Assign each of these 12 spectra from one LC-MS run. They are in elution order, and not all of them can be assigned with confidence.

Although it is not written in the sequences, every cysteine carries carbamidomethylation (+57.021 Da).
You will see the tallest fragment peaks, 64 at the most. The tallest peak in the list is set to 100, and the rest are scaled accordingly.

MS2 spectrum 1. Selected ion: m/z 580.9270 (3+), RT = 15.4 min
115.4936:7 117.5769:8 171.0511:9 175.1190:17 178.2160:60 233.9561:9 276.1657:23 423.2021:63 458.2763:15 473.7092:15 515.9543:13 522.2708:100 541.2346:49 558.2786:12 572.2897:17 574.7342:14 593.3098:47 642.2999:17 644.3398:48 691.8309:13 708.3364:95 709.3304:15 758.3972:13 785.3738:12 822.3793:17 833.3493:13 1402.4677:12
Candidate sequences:
1. SRGSPSSYN(deam)CPASDVR (prob. 75%)
2. something unlisted (prob. 25%)
Fragment ions:
y6 644.34
b6 572.29
y1 175.12
b8 822.38

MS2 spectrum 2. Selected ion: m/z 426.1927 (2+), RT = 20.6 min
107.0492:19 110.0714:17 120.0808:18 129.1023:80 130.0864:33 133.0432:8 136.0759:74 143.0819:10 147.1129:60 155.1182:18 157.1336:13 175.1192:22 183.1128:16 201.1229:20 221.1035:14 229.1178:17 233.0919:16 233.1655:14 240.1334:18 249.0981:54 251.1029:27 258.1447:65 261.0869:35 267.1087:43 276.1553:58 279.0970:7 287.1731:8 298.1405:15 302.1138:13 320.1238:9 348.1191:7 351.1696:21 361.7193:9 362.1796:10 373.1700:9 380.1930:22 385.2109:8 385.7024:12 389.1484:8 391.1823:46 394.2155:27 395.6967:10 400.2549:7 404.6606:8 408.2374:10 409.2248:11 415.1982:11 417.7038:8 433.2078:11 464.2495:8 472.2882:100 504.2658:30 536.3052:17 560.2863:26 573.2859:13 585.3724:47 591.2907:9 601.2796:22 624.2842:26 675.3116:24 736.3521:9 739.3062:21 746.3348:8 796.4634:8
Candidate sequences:
1. DYS(-h2o)IDEK (prob. 75%)
2. D(-h2o)YSIDEK (prob. 15%)
Fragment ions (best match):
y1-H2O 129.10
Y immonium 136.08
y2-H2O 258.14
y1 147.11
y2 276.16
y3 391.18
b2-H2O 261.09
y1-NH3 130.09
y4 504.27
a2 251.10
int. S(-h2o)ID 298.14
y5 573.29
y3-H2O 373.17
y6 736.35
a3 320.12
b2 279.10
b3 348.12

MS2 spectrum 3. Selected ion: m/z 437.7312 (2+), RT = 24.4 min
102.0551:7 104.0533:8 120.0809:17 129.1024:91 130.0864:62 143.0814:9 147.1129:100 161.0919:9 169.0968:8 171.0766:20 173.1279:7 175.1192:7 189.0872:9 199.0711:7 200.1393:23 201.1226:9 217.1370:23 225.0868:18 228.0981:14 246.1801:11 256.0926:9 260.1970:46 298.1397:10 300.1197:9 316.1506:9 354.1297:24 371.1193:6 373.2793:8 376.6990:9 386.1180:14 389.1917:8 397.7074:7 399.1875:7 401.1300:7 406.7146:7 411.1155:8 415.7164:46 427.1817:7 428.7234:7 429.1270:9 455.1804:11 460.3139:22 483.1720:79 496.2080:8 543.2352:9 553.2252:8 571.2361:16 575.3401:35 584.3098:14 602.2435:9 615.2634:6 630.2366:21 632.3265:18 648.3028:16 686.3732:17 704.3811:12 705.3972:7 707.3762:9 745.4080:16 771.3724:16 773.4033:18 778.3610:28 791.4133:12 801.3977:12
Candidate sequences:
1. T(-h2o)SEDSLLK (prob. 40%)
2. TS(-h2o)EDSLLK (prob. 40%)
3. TSE(-h2o)DSLLK (prob. 5%)
Fragment ions (best match):
y1 147.11
y1-H2O 129.10
y1-NH3 130.09
y2 260.20
y5 575.34
y4 460.31
b2 171.08
y7-H2O 773.40
y6-H2O 686.37
y6 704.38
y7 791.41
int. DSL-H2O 298.14
b3 300.12
a2 143.08
int. DSL 316.15
y3 373.28
p-H2O^2 428.72
E immonium 102.06
b6 615.26

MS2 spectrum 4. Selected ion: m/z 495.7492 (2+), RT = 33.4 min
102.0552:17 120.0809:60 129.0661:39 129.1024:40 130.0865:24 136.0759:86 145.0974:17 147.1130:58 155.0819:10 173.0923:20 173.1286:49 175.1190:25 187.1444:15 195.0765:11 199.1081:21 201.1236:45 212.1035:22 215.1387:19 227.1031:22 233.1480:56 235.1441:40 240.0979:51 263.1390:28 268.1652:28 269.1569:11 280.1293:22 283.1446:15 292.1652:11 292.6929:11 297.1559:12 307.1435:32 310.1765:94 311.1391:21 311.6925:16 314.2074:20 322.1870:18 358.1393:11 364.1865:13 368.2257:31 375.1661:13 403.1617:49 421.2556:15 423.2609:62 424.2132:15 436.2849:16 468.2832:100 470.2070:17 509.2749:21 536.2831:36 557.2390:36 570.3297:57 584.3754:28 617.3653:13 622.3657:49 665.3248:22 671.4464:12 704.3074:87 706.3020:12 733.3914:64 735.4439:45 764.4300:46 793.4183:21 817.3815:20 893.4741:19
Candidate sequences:
1. ATIFSYCK picked at isotope +1 (prob. 90%)
Formula: C45H68N10O13S
Intensity explained: 27%
Fragment ions:
y5 704.31
Y immonium 136.08
F immonium 120.08
y1 147.11
y1-H2O 129.10
y4 557.24
y2 307.14
b3-H2O 268.17
y1-NH3 130.09
b6-H2O 665.32
b2 173.09
y3 470.21
a2 145.10
b2-H2O 155.08

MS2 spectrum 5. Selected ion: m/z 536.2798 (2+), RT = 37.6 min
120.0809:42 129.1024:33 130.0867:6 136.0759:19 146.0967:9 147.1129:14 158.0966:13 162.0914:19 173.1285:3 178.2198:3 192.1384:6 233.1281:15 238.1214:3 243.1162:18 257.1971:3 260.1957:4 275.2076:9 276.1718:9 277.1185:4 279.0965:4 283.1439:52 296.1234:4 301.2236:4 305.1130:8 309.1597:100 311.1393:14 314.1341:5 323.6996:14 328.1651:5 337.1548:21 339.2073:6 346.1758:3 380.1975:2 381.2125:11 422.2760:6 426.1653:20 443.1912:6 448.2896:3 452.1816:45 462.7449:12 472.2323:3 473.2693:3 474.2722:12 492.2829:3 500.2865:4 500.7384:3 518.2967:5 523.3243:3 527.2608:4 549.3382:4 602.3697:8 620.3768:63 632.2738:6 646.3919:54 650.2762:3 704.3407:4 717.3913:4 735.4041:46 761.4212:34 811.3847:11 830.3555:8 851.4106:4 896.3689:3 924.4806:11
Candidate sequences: no peptide assigned

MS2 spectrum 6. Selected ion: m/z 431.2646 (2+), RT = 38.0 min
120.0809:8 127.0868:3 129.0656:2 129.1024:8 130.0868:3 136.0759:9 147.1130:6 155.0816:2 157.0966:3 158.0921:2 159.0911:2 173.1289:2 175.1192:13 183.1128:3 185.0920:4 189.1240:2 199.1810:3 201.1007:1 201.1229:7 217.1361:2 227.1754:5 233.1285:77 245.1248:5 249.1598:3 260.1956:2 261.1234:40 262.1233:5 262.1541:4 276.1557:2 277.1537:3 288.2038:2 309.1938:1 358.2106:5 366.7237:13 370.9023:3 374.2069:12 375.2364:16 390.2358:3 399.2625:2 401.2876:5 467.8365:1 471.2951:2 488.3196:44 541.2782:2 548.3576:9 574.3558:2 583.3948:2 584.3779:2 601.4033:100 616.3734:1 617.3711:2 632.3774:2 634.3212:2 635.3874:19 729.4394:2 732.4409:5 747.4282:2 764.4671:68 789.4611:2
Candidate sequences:
1. YPLLISR (prob. 85%)
2. something unlisted (prob. 15%)
Formula: C41H68N10O10
Intensity explained: 63%
Fragment ions:
y5 601.40
a2 233.13
y4 488.32
b2 261.12
y3 375.24
y1 175.12
b3 374.21
Y immonium 136.08
int. IS 201.12
y2-NH3 245.12
int. LL 227.18
y3-NH3 358.21
y2 262.15
int. LL-CO 199.18
int. IS-H2O 183.11
y4-NH3 471.30
y1-NH3 158.09
y5-NH3 584.38
y5-H2O 583.39
int. IS-CO 173.13

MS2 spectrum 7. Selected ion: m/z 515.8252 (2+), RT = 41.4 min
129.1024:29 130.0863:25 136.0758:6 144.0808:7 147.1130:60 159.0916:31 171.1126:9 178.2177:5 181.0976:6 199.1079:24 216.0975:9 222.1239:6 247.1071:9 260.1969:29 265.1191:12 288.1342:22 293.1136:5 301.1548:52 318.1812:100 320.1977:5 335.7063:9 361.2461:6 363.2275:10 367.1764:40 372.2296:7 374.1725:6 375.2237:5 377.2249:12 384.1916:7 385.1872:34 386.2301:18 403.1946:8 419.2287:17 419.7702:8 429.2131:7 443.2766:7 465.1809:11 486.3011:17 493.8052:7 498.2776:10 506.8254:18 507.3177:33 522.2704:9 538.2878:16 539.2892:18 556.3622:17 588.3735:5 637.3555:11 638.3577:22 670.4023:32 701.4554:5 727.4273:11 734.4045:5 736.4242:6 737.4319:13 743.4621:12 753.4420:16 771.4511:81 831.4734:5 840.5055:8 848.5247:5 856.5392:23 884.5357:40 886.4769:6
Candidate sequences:
1. (+26)-RFLINTIK (prob. 85%)
2. something unlisted (prob. 15%)
Intensity explained: 39%
Fragment ions:
b6 771.45
y1 147.11
b7 884.54
b5 670.40
y2 260.20
y1-H2O 129.10
y1-NH3 130.09
a7 856.54
b6^2 386.23
b4 556.36
b6-H2O 753.44
a6 743.46
b6-H2O^2 377.22
b5^2 335.71
b3 443.28
y3 361.25
y6 701.46
y7 848.52
y5 588.37

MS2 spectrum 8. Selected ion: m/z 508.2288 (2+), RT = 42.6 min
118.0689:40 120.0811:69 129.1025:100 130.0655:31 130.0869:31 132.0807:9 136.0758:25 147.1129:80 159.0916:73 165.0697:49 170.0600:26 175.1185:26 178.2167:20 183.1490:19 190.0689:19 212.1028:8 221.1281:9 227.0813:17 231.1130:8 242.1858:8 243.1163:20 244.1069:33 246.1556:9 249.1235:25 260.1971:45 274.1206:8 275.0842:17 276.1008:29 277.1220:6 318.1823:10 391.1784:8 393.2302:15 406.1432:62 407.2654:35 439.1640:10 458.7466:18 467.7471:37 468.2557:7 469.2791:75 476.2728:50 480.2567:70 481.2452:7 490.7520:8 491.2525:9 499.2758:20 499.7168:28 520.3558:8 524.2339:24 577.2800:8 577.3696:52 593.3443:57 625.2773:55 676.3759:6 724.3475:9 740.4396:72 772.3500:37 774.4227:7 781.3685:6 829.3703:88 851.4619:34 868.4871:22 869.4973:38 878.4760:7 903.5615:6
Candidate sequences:
1. WGFTMMSR (prob. 99%)
Formula: C45H66N12O11S2
Intensity explained: 24%
Fragment ions:
y7 829.37
W immonium 159.09
F immonium 120.08
y5 625.28
y6 772.35
b2 244.11
p-NH3^2 499.72
y1 175.12
y4 524.23
b3 391.18

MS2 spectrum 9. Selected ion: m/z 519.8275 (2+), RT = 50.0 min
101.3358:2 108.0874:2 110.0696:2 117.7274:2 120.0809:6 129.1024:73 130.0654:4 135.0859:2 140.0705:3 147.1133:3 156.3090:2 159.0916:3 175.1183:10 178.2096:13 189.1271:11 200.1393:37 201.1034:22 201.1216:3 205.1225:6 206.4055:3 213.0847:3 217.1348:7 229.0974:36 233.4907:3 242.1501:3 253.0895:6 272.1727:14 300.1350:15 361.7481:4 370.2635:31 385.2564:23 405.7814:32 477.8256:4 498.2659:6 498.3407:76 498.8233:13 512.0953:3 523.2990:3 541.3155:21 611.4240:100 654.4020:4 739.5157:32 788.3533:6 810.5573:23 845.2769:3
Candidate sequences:
1. (ac)-WAKIILPR (prob. 90%)
Formula: C51H83N13O10
Intensity explained: 72%
Fragment ions:
y5 611.42
y4 498.34
int. AK 200.14
b1 229.10
y7^2 405.78
y6 739.52
y6^2 370.26
y7 810.56
y3 385.26
a1 201.10
b4 541.32
b2 300.14
y2 272.17
y1 175.12
y6-NH3^2 361.75
b5 654.40
b4-H2O 523.30
W immonium 159.09

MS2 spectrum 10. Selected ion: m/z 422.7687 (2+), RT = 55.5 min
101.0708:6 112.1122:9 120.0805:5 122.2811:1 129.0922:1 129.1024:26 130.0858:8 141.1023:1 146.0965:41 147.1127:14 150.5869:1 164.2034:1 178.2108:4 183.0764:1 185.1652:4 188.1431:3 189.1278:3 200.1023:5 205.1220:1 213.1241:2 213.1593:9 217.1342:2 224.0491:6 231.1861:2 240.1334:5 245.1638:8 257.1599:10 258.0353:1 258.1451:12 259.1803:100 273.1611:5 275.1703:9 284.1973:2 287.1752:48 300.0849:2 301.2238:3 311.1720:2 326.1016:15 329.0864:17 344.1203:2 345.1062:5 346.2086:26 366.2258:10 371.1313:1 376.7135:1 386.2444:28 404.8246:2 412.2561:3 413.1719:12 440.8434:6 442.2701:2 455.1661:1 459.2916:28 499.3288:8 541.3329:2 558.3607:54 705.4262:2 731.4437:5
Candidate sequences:
1. (+26)-LFVIAQK (prob. 70%)
2. something unlisted (prob. 30%)
Fragment ions:
a2 259.18
y5 558.36
b2 287.18
b3 386.24
y4 459.29
y3 346.21
y1-H2O 129.10
y1 147.11
y2-NH3 258.15
y2-H2O 257.16
int. VI 213.16
a1 112.11
y2 275.17
y1-NH3 130.09
b4 499.33
Q immonium 101.07
F immonium 120.08
int. AQ 200.10
int. VI-CO 185.17
int. VIAQ 412.26
int. VIA 284.20
y6 705.43
y4-NH3 442.27
y5-NH3 541.33

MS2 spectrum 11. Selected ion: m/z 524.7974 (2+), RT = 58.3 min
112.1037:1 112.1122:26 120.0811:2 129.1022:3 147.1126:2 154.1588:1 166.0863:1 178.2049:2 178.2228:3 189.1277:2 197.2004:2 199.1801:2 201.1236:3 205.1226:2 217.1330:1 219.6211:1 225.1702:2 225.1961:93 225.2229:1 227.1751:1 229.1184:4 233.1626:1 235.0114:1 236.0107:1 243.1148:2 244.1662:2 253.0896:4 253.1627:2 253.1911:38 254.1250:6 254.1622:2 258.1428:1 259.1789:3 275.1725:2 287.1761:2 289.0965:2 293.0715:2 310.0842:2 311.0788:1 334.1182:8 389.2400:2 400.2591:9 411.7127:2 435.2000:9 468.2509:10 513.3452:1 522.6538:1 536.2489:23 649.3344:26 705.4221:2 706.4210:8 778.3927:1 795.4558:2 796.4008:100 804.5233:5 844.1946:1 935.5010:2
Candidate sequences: no peptide assigned

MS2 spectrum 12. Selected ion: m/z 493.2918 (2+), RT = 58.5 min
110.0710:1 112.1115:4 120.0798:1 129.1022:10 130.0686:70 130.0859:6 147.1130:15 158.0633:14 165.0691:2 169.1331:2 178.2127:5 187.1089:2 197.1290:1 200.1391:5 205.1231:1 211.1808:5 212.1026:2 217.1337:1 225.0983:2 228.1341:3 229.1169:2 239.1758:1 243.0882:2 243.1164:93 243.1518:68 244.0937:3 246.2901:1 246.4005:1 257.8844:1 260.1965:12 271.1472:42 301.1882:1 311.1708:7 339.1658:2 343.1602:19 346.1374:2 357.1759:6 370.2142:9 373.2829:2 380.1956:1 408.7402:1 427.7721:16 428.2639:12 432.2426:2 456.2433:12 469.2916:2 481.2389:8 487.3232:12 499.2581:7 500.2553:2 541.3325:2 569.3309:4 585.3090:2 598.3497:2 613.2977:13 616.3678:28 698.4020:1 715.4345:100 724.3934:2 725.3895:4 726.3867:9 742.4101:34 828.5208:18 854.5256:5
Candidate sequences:
1. (+26)-MLVENILK (prob. 90%)
Intensity explained: 68%
Fragment ions:
y6 715.43
a1 130.07
a2 243.15
b2 271.15
y5 616.37
int. VEN 343.16
y7 828.52
y1 147.11
b1 158.06
b5 613.30
y4 487.32
y2 260.20
int. LVEN 456.24
y1-H2O 129.10
b6 726.39
b3 370.21
b4 499.26
y1-NH3 130.09
int. ENI 357.18
int. NI-CO 200.14
int. EN 244.09
int. NI 228.13
y3 373.28
int. VE 229.12
int. ENI-H2O 339.17
y5-H2O 598.35
a5 585.31
y6-NH3 698.40

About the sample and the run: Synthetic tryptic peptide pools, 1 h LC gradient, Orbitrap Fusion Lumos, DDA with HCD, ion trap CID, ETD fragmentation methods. The sample: run type: standard; material: synthetic tryptic peptide pool. Fragmentation used: HCD. Source: synthetic peptides.